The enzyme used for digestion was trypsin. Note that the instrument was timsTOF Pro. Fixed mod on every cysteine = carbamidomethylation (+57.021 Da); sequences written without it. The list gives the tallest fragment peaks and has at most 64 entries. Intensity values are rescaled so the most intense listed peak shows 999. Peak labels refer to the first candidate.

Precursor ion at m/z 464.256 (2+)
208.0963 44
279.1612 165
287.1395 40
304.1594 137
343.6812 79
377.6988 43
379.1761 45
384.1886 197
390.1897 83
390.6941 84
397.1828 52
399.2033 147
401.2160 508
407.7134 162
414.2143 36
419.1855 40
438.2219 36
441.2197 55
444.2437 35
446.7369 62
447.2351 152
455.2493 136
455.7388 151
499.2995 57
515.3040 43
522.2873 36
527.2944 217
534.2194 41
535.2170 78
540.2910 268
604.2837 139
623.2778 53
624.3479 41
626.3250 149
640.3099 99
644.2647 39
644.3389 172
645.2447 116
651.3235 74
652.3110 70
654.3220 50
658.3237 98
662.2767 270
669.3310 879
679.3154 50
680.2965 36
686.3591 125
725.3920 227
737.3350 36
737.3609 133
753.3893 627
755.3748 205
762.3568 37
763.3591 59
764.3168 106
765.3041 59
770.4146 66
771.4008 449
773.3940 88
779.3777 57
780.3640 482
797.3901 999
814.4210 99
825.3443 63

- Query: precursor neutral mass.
  926.497 Da, obtained as 2 × (m/z − 1.00728).

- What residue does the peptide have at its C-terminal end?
  That is arginine (R).

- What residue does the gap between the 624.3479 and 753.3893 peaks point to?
  The residue matching the gap of 129.0414 is glutamate (E), residue mass 129.0426.

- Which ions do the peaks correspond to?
  304.1594 y2 +ER
401.2160 y3 +P
279.1612 y4^2 +R
686.3591 y5 +E
343.6812 y5^2
814.4210 y6 +Q
407.7134 y6^2
527.2944 b4
624.3479 b5 +P
753.3893 b6 +E
287.1395 y2-NH3
384.1886 y3-NH3
540.2910 y4-NH3
669.3310 y5-NH3
797.3901 y6-NH3
399.2033 y6-NH3^2
499.2995 a4
725.3920 a6
455.2493 precursor-H2O^2
455.7388 precursor-NH3^2

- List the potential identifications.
  #1 IQERPER [near certain]

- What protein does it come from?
  Uncharacterized protein (EDS130_LOCUS16201, A0A814IPF3, Adineta ricciae), residues 21 to 27; number of other genes with the same peptide: 1.